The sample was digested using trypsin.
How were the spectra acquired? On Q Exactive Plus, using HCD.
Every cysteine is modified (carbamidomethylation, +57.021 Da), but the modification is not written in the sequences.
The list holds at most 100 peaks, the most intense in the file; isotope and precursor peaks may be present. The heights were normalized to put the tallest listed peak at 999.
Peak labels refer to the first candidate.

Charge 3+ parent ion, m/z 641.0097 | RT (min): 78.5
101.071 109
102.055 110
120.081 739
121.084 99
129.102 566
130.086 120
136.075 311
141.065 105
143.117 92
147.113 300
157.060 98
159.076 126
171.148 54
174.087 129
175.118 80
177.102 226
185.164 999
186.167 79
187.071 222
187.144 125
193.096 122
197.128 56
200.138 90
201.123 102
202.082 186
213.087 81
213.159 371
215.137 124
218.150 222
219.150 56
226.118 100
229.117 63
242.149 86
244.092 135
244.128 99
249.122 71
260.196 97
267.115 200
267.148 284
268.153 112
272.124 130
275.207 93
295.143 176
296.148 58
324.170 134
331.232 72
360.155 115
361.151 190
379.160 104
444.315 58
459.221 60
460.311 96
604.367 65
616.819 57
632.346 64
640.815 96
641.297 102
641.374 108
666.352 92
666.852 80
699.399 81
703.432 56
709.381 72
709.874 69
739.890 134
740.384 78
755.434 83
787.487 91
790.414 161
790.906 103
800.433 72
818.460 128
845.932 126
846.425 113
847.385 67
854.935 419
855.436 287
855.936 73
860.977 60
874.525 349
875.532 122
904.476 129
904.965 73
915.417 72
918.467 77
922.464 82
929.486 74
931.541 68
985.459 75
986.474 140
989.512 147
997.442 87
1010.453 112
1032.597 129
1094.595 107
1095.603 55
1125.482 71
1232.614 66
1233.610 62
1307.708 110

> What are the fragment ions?
102.055	Imm-E
120.081	Imm-F
121.084	Imm-F isotope
129.102	y1-H2O
130.086	y1-NH3
147.113	y1
185.164	a2
186.167	a2 isotope
200.138	y2-H2O
201.123	y2-NH3
213.159	b2
218.150	y2
331.232	y3
444.315	y4
616.819	y11 2+
666.352	y12 2+
666.852	y12 2+ isotope
739.890	y13 2+
790.414	y14 2+
845.932	y15-H2O 2+
854.935	y15 2+
855.436	y15 2+ isotope
855.936	y15 2+ 2nd isotope
904.476	y16 2+
918.467	y8
989.512	y9

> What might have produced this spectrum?
LVETFVDKAEDTELIAK (99%)

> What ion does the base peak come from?
At m/z 185.164 the ion is a2, which denotes the first 2 residues (LV), charge 1+, minus CO.

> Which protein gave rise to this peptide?
Importin N-terminal domain-containing protein (AXG93_613s1000, A0A176VM12), residues 759 to 775; number of other genes with the same peptide: 1.